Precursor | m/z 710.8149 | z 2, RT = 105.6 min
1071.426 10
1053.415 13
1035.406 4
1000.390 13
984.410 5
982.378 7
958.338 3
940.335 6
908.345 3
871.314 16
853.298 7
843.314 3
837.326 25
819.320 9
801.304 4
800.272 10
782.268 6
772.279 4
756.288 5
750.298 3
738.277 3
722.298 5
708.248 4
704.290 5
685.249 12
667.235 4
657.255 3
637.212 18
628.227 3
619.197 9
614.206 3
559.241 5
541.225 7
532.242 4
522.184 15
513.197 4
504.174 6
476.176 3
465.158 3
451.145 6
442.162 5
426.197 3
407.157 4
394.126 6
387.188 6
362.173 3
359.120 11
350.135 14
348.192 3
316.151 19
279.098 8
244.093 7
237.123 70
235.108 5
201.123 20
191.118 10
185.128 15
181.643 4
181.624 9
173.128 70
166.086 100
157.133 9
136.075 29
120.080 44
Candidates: {"SIDAGDYDYAIAF": "confident"}
Mods: none | Elemental formula: C65H89N13O23 | Mass error: -2.9 ppm | Cleavages seen: 10 of 12 | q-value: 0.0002 | Species: Arabidopsis thaliana | Observed mass: 1419.615 Da | Order not fixed by the main ion series: S1-I2, G5-D6
Explained peaks: y1 at 166.086, y2 at 237.123, b2 at 201.123, b3 at 316.151, b4 at 387.188, b6 at 559.241, b7 at 722.298, b8 at 837.326, b9 at 1000.390, b10 at 1071.426, b5-H2O at 426.197, b6-H2O at 541.225, b7-H2O at 704.290, b8-H2O at 819.320, b9-H2O at 982.378, b10-H2O at 1053.415, a2 at 173.128, internal AI-CO at 157.133, internal AI at 185.128, internal YA at 235.108, internal DAG at 244.093, internal DY at 279.098, internal YAI at 348.192, internal DYA at 350.135, internal DAGD at 359.120, internal DYD at 394.126, internal AGDY at 407.157, internal YDY at 442.162, internal GDYD at 451.145, internal YDYA at 513.197, imm(F) at 120.080, imm(Y) at 136.075

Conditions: Sample origin: Arabidopsis thaliana. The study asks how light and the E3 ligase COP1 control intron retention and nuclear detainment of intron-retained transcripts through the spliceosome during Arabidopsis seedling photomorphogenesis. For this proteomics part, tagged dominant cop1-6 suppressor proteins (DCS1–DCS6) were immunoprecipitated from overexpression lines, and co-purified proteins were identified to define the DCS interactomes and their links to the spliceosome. Sample conditions: genotype: DCS2 overexpression (YFP tag); treatment: immunoprecipitation bait DCS2 (YFP tag). The enzyme used for digestion was trypsin. Note that the data were acquired on Orbitrap Fusion with HCD fragmentation.